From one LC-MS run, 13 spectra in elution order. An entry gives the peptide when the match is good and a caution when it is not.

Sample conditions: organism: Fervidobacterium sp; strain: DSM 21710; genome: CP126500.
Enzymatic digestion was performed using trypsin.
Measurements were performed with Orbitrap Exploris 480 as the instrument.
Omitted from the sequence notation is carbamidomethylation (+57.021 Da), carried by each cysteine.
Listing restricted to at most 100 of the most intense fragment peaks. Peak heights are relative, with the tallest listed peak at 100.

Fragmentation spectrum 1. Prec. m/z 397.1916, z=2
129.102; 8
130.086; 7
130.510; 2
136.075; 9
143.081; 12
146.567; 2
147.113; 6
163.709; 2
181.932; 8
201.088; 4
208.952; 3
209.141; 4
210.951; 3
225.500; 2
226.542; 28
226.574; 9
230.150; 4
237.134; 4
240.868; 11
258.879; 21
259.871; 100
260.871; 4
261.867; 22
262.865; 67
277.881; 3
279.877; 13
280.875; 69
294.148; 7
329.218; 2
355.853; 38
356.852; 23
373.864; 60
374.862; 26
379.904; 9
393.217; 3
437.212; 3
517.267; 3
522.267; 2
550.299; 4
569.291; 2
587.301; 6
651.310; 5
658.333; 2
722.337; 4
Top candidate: AAEEVM[Oxidation]K (prob. 0.90)
Error: -0.1 ppm
Residues the ladder does not order: none
Explained peaks: y1 (147.113); y2 (294.148); y3 (393.217); y6 (722.337); b2 (143.081); y1-18 (129.102); y1-17 (130.086); y2-64 (230.150); y3-64 (329.218); y5-64 (587.301)

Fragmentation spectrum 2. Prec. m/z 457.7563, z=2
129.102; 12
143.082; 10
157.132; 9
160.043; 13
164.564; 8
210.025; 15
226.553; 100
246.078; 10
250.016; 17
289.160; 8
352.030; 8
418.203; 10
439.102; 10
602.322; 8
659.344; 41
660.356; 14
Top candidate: AALGAIQ[Deamidated]NR (prob. 0.95)
Error: -0.1 ppm
Residues the ladder does not order: A5-I6, N8-R9
Explained peaks: y2 (289.160); y3 (418.203); y5 (602.322); y6 (659.344); b2 (143.082)

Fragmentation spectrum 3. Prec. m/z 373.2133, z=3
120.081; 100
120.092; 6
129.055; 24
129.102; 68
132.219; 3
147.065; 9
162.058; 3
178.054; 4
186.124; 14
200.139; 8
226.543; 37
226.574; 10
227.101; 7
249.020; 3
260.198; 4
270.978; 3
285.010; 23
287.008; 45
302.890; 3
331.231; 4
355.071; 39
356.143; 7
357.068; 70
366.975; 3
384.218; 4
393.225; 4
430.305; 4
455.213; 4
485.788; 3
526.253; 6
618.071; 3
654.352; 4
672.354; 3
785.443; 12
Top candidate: FGKPEEVAKL (prob. 0.90)
Error: +0.1 ppm
Residues the ladder does not order: G2-K3, P4-E6, K9-L10
Explained peaks: y2 (260.198); y3 (331.231); y4 (430.305); y7 (785.443); y7^2+ (393.225); y9^2+ (485.788); y7-18^2+ (384.218); internal-PEEV (455.213); internal-PEEVA (526.253); internal-PEEVAK (654.352); F immonium (120.081)

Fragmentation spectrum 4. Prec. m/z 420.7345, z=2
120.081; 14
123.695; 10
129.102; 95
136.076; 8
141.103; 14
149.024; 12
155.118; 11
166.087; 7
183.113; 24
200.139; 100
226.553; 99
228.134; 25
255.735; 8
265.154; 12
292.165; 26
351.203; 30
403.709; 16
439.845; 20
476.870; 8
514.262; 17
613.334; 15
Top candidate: NLVYKGF (prob. 0.95)
Error: +0.4 ppm
Residues the ladder does not order: N1-L2, K5-G6
Explained peaks: y1 (166.087); y3 (351.203); y4 (514.262); y5 (613.334); b2 (228.134); a2 (200.139); F immonium (120.081); Y immonium (136.076)

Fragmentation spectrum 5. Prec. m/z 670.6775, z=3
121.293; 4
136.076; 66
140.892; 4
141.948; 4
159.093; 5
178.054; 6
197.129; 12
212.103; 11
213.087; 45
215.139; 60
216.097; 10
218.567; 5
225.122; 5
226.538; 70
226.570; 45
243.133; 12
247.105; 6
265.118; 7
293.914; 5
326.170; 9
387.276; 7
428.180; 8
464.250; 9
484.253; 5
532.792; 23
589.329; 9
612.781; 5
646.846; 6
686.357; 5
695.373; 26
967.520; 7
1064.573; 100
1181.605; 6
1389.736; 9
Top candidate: EIYTNPDIPSSYKDVIR (prob. 0.90)
Error: +0.0 ppm
Residues the ladder does not order: E1-I2, Y3-N5, S10-D14, V15-R17
Explained peaks: y3 (387.276); y8 (967.520); y9 (1064.573); y9^2+ (532.792); y10^2+ (589.329); y11^2+ (646.846); y12 (1389.736); y12^2+ (695.373); b2 (243.133); b2-18 (225.122); a2 (215.139); internal-NP (212.103); internal-PD (213.087); internal-TN (216.097); internal-YT (265.118); internal-PDI (326.170); internal-TNPD (428.180); Y immonium (136.076)

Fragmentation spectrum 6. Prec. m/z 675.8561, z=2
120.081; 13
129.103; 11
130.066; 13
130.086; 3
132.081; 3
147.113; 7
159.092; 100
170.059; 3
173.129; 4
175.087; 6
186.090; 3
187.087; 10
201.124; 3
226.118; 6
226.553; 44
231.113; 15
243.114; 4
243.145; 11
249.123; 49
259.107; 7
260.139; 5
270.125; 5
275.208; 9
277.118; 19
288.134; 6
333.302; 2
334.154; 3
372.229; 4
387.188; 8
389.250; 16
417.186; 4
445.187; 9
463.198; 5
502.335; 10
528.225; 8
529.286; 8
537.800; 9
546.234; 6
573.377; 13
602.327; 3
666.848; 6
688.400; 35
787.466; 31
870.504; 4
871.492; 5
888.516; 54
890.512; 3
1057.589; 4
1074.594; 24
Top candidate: EFWTVDAINKK (prob. 0.99)
Error: -0.2 ppm
Residues the ladder does not order: E1-F2
Explained peaks: y1 (147.113); y2 (275.208); y3 (389.250); y4 (502.335); y5 (573.377); y6 (688.400); y7 (787.466); y8 (888.516); y9 (1074.594); y9^2+ (537.800); b2 (277.118); b3 (463.198); y1-18 (129.103); y1-17 (130.086); y8-18 (870.504); y8-17 (871.492); y9-17^2+ (529.286); y10-18^2+ (602.327); b2-18 (259.107); b3-18 (445.187); b4-18 (546.234); a2 (249.123); parent-18^2+ (666.848); internal-TV-28 (173.129); internal-TV (201.124); internal-NK (243.145); internal-WT-28 (260.139); internal-WT-18 (270.125); internal-WT (288.134); internal-FW (334.154); internal-TVDA (387.188); F immonium (120.081); W immonium (159.092)

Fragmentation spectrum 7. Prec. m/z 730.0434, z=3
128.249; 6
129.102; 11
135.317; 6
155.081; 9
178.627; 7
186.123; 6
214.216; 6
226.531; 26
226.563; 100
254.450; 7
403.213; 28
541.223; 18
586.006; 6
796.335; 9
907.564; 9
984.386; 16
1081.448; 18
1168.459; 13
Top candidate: GKPVPTLTLLSPGMDYDPMR (prob. 0.90)
Error: +0.7 ppm
Residues the ladder does not order: G1-K2, P3-L9, G13-M14, D15-D17, P18-R20
Explained peaks: y3 (403.213); y6 (796.335); y8 (984.386); y9 (1081.448); y9^2+ (541.223); y10 (1168.459); b2 (186.123); b9 (907.564)

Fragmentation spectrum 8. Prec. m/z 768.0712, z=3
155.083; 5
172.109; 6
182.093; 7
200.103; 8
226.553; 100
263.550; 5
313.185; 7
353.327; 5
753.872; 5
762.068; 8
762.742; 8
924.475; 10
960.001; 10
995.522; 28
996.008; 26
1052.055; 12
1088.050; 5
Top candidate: QALAALIDRDFICNQ[Deamidated]VLQGR (prob. 0.20) / QALAALIDRDFICN[Deamidated]QVLQGR (prob. 0.20) / QAIAALIDRDFICN[Deamidated]QVLQGR (prob. 0.20) / QALAALIDRDFICNQVLQ[Deamidated]GR (prob. 0.20)
Explained peaks, taking the likeliest candidate: y12^2+ (753.872); y15^2+ (924.475); y16^2+ (960.001); y17^2+ (995.522); y18^2+ (1052.055); b2 (200.103); b3 (313.185); b2-18 (182.093); a2 (172.109); parent-18^3+ (762.068)

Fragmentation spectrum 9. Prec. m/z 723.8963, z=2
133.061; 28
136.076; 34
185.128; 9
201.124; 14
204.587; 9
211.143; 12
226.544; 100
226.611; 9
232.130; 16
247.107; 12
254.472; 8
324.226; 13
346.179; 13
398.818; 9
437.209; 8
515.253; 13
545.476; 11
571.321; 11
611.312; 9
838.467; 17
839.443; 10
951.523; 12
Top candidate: IASENLPLIYTVN (prob. 0.45) / LASENLPLIYTVN (prob. 0.45)
Explained peaks, taking the likeliest candidate: y1 (133.061); y2 (232.130); b2 (185.128); b5 (515.253); b8 (838.467); b6-17 (611.312); Y immonium (136.076)

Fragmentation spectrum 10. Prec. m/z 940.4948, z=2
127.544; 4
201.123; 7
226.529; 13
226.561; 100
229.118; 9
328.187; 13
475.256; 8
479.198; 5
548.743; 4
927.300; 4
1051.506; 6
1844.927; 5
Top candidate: DIVFVVGVPHEDPAVISS (prob. 0.60)
Explained peaks: y10 (1051.506); b2 (229.118); b3 (328.187); b4 (475.256); a2 (201.123)

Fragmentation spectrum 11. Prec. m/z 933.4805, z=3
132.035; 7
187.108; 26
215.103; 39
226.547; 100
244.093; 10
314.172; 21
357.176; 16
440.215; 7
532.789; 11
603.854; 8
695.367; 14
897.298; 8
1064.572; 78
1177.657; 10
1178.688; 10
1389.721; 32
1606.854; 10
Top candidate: DVVFTLNEIYTNPDIPSSYKDVIR (prob. 0.60)
Explained peaks: y9 (1064.572); y9^2+ (532.789); y10 (1177.657); y12 (1389.721); y12^2+ (695.367); b2 (215.103); b3 (314.172); a2 (187.108); internal-NE (244.093); internal-LNE (357.176); internal-NPDI (440.215)

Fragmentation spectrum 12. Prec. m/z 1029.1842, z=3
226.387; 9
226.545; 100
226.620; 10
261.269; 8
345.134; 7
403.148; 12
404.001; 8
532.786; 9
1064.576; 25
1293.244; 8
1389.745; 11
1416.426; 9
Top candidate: TADDVVFTLNEIYTNPDIPSSYKDVIR (prob. 0.60)
Explained peaks: y9 (1064.576); y9^2+ (532.786); y12 (1389.745); b4 (403.148)

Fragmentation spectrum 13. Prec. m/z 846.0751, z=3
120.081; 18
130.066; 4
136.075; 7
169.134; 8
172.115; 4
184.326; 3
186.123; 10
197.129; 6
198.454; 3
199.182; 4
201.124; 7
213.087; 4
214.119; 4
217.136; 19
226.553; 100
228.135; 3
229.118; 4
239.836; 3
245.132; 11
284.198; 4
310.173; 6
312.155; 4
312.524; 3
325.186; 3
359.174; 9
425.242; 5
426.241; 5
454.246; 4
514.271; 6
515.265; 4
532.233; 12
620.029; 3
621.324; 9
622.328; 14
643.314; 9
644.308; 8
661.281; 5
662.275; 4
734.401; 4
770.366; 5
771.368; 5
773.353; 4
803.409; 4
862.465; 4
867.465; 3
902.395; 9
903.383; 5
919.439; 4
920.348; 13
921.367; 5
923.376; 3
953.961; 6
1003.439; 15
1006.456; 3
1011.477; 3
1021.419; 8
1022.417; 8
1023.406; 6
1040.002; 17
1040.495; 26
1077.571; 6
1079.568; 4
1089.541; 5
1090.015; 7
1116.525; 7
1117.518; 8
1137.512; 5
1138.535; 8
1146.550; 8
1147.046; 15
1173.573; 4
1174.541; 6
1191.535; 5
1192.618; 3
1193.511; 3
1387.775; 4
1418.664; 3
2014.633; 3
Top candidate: MLNVGDWDAIIIGLTGSDEPQGGR with a sodium ion in place of a proton (+21.982 Da) (unlocalised) (prob. 0.90)
Explained peaks: y5 (514.271); y6 (643.314); y9 (902.395); y10 (1003.439); y11 (1116.525); y12 (1173.573); y18^2+ (953.961); y19^2+ (1011.477); y20^2+ (1040.002); y21^2+ (1089.541); y22^2+ (1146.550); b2 (245.132); b3 (359.174); b5 (515.265); b10 (1137.512); a2 (217.136); internal-IIG (284.198); y20^2+ iso1 (1040.495); y22^2+ iso1 (1147.046)